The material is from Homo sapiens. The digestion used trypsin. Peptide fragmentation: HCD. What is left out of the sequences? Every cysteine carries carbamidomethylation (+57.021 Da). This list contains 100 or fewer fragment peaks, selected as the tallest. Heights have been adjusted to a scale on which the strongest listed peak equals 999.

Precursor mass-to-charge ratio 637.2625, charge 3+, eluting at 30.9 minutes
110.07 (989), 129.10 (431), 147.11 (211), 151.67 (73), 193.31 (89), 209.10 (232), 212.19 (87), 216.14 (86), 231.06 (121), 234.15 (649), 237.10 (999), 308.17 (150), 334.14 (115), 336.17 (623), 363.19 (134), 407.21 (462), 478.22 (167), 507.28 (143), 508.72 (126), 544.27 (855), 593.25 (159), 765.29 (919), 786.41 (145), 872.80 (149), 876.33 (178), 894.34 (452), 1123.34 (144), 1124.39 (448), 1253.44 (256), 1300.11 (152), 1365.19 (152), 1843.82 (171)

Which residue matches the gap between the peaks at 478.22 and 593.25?
The spacing comes out at 115.03. That corresponds to aspartate (D), residue mass 115.03.

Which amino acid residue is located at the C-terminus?
Lysine, i.e. K.

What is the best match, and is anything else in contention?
{"[Acetyl]-GHVAHLEDDEGDDDESK": "very high, 99%"}

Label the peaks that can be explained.
147.11 (y1), 234.15 (y2), 363.19 (y3), 478.22 (y4), 593.25 (y5), 765.29 (y7), 894.34 (y8), 1124.39 (y10), 1253.44 (y11), 237.10 (b2), 336.17 (b3), 407.21 (b4), 544.27 (b5), 786.41 (b7), 508.72 (b9^2), 129.10 (y1-H2O), 216.14 (y2-H2O), 876.33 (y8-H2O), 209.10 (a2), 308.17 (a3), 231.06 (internal DD), 110.07 (imm(H))

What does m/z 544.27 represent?
m/z 544.27 corresponds to b5, i.e. the first 5 residues (GHVAH), charge 1+.